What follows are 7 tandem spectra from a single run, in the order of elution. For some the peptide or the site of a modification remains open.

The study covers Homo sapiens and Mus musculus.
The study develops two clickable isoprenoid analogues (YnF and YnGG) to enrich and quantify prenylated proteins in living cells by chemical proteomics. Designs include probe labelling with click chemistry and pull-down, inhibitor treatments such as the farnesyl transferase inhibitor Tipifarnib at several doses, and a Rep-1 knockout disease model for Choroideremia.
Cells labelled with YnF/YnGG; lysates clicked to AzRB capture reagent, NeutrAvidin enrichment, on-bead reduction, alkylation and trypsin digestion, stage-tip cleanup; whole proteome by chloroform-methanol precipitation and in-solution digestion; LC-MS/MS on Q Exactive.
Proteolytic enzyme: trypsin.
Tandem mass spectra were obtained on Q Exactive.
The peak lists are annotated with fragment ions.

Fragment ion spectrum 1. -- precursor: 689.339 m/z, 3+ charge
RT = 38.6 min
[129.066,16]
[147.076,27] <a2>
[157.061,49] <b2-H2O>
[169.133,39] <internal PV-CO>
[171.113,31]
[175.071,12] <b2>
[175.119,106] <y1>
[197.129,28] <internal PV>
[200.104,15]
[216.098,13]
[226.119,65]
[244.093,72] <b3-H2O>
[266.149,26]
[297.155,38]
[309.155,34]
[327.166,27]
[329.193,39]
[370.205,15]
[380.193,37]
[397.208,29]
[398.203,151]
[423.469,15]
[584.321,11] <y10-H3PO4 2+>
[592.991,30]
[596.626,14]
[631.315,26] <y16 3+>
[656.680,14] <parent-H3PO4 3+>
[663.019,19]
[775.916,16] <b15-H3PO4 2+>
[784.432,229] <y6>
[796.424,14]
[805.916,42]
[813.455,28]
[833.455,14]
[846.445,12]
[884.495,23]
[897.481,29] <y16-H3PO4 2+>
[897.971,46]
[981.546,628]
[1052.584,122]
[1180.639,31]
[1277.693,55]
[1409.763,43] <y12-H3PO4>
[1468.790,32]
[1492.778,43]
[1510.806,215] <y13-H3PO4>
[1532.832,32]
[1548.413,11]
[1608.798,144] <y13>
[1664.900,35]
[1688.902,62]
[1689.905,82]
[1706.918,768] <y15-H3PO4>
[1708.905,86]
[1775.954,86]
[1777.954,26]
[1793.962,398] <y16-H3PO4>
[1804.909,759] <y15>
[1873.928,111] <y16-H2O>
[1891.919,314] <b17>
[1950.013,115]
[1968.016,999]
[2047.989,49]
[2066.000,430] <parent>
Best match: SSSPVTELASRS(+79.97)PIRQDR
Est. probability: 50%
Other candidates: SSSPVTELAS(+79.97)RSPIRQDR (5%); other (45%)

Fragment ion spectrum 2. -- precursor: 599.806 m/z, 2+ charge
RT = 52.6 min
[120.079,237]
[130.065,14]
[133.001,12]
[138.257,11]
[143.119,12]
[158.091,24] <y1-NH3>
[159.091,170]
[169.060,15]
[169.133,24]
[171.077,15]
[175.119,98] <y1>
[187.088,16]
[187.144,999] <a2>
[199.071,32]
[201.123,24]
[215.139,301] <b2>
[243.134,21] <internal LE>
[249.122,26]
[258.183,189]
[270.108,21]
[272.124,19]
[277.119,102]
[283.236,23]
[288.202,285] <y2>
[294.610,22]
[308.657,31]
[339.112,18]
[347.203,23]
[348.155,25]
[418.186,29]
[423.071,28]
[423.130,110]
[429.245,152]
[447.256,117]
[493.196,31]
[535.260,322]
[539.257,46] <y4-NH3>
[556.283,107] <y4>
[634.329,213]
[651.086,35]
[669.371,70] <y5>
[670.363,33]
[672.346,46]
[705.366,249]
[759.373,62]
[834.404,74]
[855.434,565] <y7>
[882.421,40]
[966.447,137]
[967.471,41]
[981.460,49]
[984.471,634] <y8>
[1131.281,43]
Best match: TLEGELH(+15.99)DLR
Est. probability: 75%
Other candidates: other (25%)

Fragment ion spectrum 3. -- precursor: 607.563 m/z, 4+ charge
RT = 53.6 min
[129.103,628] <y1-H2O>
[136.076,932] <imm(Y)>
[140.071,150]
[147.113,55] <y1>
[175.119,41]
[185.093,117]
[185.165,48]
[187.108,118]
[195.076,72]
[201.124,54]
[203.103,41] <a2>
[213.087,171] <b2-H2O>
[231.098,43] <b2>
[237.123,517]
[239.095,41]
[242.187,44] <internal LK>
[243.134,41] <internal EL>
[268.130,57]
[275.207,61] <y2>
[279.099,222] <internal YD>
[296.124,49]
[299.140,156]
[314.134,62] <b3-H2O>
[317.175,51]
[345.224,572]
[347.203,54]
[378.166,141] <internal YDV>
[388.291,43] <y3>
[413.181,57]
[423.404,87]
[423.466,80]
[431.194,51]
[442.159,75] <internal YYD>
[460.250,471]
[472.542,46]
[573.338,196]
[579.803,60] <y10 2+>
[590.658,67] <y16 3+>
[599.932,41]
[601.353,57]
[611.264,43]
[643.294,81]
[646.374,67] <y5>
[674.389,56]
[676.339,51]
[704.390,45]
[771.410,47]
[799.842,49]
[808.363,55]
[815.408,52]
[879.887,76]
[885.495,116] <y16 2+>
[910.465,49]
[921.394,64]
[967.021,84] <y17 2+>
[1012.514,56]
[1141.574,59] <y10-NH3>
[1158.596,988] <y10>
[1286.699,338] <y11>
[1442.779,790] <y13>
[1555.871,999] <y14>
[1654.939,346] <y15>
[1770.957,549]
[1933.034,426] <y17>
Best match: ETTYYDVLGVKPN(+0.98)ATQEELKK
Est. probability: 55%
Other candidates: ETTYYDVLGVKPNATQ(+0.98)EELKK (35%)

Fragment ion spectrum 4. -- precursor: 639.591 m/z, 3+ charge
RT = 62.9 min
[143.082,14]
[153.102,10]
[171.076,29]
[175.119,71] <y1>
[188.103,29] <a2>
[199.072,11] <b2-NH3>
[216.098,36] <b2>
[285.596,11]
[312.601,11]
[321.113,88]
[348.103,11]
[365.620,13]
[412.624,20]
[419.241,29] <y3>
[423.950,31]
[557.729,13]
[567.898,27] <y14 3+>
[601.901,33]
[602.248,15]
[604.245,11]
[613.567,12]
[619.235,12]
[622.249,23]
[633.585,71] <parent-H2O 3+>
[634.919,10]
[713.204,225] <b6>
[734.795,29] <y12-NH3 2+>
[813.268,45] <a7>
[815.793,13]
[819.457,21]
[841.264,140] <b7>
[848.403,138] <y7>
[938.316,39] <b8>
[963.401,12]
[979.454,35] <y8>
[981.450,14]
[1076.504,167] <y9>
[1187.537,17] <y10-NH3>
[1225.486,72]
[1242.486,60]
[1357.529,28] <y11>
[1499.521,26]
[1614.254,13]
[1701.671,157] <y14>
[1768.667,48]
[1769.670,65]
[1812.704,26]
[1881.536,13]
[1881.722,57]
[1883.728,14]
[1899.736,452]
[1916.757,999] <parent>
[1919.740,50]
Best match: NTSEQDQPMGGWEMIR with a calcium ion in place of two protons (+37.947 Da); the site is not settled
Est. probability: 90%
Other candidates: -

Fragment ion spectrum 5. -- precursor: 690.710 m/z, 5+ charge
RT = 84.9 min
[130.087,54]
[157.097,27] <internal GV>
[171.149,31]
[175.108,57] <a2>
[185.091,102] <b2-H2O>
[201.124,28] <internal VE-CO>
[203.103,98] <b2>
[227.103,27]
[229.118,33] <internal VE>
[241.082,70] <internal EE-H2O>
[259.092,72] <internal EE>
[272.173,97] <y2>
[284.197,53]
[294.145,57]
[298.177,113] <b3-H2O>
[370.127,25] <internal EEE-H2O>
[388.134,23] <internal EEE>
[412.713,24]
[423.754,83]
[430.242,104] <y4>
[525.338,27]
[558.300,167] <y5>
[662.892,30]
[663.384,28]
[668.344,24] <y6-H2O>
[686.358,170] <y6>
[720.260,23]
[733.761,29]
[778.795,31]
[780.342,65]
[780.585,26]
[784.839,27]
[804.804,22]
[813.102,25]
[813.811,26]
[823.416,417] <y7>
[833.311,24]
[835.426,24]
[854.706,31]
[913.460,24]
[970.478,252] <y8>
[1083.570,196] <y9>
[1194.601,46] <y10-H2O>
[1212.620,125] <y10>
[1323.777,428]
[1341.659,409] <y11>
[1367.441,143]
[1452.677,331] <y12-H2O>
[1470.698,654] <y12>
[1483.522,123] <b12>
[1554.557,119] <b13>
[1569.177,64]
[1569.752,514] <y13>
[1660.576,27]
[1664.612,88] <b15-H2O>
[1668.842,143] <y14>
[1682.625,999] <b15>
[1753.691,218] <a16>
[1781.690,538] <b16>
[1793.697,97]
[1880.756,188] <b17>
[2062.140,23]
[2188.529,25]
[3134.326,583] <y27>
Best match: TTIPEEEEEEEEAAGVVVEEELFHQQGTPR with a calcium ion in place of two protons (+37.947 Da) (unlocalised)
Est. probability: 90%
Other candidates: -

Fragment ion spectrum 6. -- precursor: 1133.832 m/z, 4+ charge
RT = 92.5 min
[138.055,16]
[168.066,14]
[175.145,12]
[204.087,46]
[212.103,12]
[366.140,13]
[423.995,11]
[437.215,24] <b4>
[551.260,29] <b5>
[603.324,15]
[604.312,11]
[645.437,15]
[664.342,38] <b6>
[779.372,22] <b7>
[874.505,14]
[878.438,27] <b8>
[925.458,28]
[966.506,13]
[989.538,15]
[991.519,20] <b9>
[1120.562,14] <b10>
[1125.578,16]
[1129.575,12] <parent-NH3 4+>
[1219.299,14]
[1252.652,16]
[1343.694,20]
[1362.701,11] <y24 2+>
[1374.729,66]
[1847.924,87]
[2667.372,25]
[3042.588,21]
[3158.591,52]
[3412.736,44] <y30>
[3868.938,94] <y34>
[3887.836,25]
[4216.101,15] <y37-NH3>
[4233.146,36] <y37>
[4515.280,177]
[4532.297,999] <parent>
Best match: LGEHNIDVLEGNEQFINAAKIITH(+57.02)PNFNGNTLDNDIMLIK
Est. probability: 15%
Other candidates: LGEHNIDVLEGNEQFINAAK(+57.02)IITHPNFNGNTLDNDIMLIK (15%); other (70%)

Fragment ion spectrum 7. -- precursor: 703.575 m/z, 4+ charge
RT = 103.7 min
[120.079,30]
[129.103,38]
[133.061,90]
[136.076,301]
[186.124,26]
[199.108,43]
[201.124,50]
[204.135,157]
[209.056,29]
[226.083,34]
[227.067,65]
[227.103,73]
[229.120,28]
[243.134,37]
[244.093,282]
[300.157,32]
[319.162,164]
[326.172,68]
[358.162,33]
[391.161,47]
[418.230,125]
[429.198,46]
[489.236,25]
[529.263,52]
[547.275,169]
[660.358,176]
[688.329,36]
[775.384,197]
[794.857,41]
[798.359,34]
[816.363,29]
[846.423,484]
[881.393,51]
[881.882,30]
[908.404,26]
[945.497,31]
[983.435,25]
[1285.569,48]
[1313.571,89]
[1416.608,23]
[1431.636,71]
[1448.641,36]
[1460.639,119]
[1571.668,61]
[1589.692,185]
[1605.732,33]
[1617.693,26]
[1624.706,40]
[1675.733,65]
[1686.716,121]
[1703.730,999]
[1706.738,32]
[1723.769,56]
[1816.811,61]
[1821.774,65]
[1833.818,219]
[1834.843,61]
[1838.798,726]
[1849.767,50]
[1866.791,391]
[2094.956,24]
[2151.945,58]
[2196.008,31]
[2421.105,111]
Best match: not identified